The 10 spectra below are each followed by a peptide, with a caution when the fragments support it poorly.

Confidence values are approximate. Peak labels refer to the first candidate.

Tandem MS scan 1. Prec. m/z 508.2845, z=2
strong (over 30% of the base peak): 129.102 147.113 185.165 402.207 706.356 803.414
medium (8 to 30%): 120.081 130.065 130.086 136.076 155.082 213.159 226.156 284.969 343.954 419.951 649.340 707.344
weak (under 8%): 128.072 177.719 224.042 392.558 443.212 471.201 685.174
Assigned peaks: y1-H2O = 129.102; y1-NH3 = 130.086; y1 = 147.113; int PG = 155.082; a2 = 185.165; b2 = 213.159; y8++ = 402.207; int PGMNA = 471.201; y6 = 649.340; y7 = 706.356; y8 = 803.414
Matches:
1. VLPGMNASVK, 0.90
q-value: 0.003
Stretches of unproven order: V1-L2, M5-V9

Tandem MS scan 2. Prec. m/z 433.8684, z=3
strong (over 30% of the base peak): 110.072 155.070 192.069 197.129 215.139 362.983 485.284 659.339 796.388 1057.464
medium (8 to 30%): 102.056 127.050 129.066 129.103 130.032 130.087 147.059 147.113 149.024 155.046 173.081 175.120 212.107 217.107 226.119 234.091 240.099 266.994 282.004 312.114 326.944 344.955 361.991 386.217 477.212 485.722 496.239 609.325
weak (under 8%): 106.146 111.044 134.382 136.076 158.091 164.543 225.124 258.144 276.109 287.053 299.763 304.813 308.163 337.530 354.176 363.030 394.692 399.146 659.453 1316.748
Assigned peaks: a1 = 102.056; Imm-H = 110.072; y1-NH3 = 158.091; y1 = 175.120; a2 = 215.139; b2-H2O = 225.124; int SC[+71.0371]H = 399.146; y7-NH3++ = 477.212; y4 = 485.284; y7++ = 485.722; y5 = 659.339; y6 = 796.388; y8 = 1057.464
Matches:
1. ELSC[+71.0371]HC[+71.0371]PNVR, 0.90

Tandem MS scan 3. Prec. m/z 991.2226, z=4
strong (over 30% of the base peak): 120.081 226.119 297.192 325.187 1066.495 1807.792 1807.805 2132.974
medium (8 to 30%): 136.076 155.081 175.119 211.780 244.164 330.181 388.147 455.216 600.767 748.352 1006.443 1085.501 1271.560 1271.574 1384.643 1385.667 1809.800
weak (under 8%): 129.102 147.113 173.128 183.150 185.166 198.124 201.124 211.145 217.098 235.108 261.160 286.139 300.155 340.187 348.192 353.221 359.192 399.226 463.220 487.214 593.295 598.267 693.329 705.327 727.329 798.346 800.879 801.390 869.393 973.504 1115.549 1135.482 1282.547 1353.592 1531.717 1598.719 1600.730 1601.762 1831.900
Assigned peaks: Imm-F = 120.081; Imm-Y = 136.076; y1 = 175.119; int PGA = 226.119; int GID = 286.139; int IDA = 300.155; int VPGA = 325.187; int LFS-H2O = 330.181; int PLE = 340.187; int LFS = 348.192; b4 = 388.147; int PLED = 455.216; b5 = 487.214; y4 = 598.267; b11++ = 600.767; y6 = 798.346; b15-H2O++ = 800.879; y7 = 869.393; y8 = 1006.443; y19++ = 1066.495; b10 = 1085.501; y9 = 1135.482; b12 = 1271.560; y10 = 1282.547; y11 = 1353.592; b13 = 1384.643; b14 = 1531.717; b15-H2O = 1600.730; y15 = 1807.792
Matches:
1. DSNAVYQHGIDALFSIVPGAVPLEDAFEHAAEYMER, 0.90
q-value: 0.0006
Stretches of unproven order: D1-A4, Y6-I10, S15-V17, P18-V21, P22-D25, A31-E32, Y33-E35

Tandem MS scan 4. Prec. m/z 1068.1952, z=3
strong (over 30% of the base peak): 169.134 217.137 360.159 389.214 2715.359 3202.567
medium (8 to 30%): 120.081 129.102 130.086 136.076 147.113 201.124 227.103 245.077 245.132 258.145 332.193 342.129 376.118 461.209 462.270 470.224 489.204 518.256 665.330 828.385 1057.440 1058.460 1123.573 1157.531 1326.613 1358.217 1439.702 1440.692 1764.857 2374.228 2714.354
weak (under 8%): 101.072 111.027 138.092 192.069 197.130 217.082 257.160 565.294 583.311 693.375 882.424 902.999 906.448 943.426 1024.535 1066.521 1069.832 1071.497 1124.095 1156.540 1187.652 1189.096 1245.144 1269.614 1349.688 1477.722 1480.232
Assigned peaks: Imm-Q = 101.072; Imm-F = 120.081; y1-H2O = 129.102; y1-NH3 = 130.086; Imm-Y = 136.076; y2++ = 138.092; y1 = 147.113; int PV-CO = 169.134; int PV = 197.130; int DE-CO = 217.082; a2 = 217.137; int EP = 227.103; int DE = 245.077; b2 = 245.132; y2-H2O = 257.160; y2-NH3 = 258.145; y3 = 332.193; int DEP = 342.129; b3 = 360.159; int MDE = 376.118; y4 = 389.214; a4 = 461.209; int PEDK = 470.224; b4 = 489.204; y5 = 518.256; int PEDKL = 583.311; y6 = 665.330; y7 = 828.385; b16++ = 882.424; y8 = 943.426; y9 = 1057.440; b9 = 1071.497; y10 = 1156.540; y11 = 1269.614; y12 = 1326.613; y13 = 1439.702; y17-NH3 = 1764.857; y25 = 2714.354; y25 13C = 2715.359; prec = 3202.567
Matches:
1. LMDEPEDKLPRPVGADLGLVNDYFEGGQK, 0.99
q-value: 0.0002
Stretches of unproven order: L1-M2, P5-L9, P10-D16

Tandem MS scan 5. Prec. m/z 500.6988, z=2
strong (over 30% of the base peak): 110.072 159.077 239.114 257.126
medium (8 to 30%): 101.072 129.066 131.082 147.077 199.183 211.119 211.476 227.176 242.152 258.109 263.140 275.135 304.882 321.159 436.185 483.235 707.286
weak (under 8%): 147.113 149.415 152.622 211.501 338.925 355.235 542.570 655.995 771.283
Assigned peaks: a2 = 131.082; y1 = 147.113; b2 = 159.077; y2 = 321.159; y3 = 436.185; y6-CH4SO = 707.286; y6 = 771.283
Matches:
1. TGAGMM[+15.9949]DC[+71.0371]K, 0.50
2. TGAGM[+15.9949]MDC[+71.0371]K, 0.40

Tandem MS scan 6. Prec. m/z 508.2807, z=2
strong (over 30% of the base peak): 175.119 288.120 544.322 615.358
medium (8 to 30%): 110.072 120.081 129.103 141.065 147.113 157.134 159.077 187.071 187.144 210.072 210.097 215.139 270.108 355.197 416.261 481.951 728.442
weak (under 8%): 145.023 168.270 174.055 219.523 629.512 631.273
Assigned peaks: a2 = 159.077; y1 = 175.119; b2 = 187.071; int TL-CO = 187.144; int TL = 215.139; b3-H2O = 270.108; b3 = 288.120; y3 = 416.261; y5 = 544.322; y6 = 615.358; y7 = 728.442
Matches:
1. ADTLAGALQR, 0.99
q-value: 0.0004
Stretches of unproven order: A1-D2, G6-A7, L8-Q9

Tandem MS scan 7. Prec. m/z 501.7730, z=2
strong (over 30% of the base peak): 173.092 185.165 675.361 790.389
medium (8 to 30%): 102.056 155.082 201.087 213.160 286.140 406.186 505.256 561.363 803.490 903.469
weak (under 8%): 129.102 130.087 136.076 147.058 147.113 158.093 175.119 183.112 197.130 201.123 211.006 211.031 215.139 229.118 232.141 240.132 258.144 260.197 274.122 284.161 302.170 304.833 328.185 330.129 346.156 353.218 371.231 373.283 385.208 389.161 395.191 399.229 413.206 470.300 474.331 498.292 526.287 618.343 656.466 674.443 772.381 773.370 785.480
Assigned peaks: y1-NH3 = 158.093; y1 = 175.119; a2 = 185.165; int LD-CO = 201.123; b2 = 213.160; int LD = 229.118; y2 = 232.141; int VC[+71.0371] = 274.122; int LDG = 286.140; b3 = 328.185; b4 = 385.208; y3-NH3 = 389.161; y3 = 406.186; a5 = 470.300; b5 = 498.292; y4 = 505.256; y5 = 618.343; y6 = 675.361; y7-H2O = 772.381; y7-NH3 = 773.370; y7 = 790.389; y8 = 903.469
Matches:
1. VLDGLVC[+71.0371]GR, 0.90

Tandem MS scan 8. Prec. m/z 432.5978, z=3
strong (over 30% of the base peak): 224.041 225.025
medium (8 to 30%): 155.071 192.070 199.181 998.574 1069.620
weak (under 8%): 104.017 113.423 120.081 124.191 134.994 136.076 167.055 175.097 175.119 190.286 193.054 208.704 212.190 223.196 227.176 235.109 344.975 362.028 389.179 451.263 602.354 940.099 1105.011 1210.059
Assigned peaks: y1 = 175.119; a2 = 199.181; b2 = 227.176; y8++ = 451.263; y9 = 998.574; y10 = 1069.620
Matches:
1. LIAPSIAEGLRR, 0.90
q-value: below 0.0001
Stretches of unproven order: S5-R11

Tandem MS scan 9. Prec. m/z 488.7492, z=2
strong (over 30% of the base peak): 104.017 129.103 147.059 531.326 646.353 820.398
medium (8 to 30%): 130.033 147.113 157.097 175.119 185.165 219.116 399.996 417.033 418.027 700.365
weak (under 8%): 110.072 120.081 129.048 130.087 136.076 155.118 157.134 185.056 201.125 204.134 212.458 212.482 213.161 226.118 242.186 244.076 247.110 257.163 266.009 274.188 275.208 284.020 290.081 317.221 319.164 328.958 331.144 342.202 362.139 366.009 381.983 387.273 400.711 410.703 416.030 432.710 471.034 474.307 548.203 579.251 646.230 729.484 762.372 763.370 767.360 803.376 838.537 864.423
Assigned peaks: a2 = 129.103; b2 = 157.097; y1 = 175.119; int LV-CO = 185.165; int SL = 201.125; int LV = 213.161; y2-NH3 = 257.163; y2 = 274.188; int C[+71.0371]D = 290.081; b3 = 331.144; y3 = 387.273; y7++ = 410.703; y4 = 474.307; y5 = 531.326; y6 = 646.353; y7-NH3 = 803.376; y7 = 820.398
Matches:
1. GVC[+71.0371]DGSLVR, 0.90

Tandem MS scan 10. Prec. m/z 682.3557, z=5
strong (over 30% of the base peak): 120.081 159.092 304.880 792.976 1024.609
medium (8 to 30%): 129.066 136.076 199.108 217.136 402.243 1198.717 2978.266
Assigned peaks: Imm-F = 120.081; b2 = 129.066; Imm-W = 159.092; int TP = 199.108; y4 = 402.243; y15++ = 792.976; y10 = 1024.609
Matches:
1. GASC[+71.0371]TITNIGSAGGQWFTPVINHPEVAILGIGR, 0.60

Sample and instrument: The sample material stems from Bacillus subtilis subsp. subtilis str. 168. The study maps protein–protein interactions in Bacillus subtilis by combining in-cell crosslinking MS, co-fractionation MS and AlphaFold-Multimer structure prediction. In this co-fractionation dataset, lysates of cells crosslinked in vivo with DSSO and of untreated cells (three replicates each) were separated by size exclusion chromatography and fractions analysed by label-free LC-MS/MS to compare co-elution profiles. The protease used was trypsin. The instrument used was Q Exactive.